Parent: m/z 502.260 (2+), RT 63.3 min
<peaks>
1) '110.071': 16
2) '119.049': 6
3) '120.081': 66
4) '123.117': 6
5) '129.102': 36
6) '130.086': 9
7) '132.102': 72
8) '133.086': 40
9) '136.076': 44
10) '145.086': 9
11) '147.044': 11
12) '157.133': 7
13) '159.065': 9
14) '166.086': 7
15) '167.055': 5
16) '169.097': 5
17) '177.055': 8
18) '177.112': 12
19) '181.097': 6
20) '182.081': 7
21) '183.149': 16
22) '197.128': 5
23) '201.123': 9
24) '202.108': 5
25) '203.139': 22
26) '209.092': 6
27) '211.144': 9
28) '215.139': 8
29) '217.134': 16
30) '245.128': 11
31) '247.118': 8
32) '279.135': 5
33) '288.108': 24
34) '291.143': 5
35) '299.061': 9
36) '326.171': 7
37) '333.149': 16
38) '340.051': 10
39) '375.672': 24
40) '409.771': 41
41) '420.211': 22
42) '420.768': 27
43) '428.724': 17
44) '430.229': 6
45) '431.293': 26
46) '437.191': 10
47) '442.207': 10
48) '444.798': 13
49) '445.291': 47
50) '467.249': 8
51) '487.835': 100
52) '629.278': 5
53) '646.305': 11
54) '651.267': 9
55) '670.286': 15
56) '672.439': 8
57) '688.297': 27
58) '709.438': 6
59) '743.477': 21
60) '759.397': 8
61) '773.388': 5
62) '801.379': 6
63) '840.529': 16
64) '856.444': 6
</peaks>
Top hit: LPNDM(+15.99)TLAL (very strong)
Mods: oxidation on M5
Molecular formula: C43H74N10O15S
Calculated mass: 1002.5056 Da
Bond coverage: 4 of 8
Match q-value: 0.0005
Peak labels:
132.102	y_1
183.149	a_2
203.139	y_2
211.144	b_2
670.286	b_6-H2O
688.297	b_6
773.388	a_7
801.379	b_7

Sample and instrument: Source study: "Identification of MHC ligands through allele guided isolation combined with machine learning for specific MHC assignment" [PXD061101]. The biological source of the sample is Homo sapiens. No protease was used to prepare these peptides. Note that the data were acquired on Q Exactive with HCD fragmentation.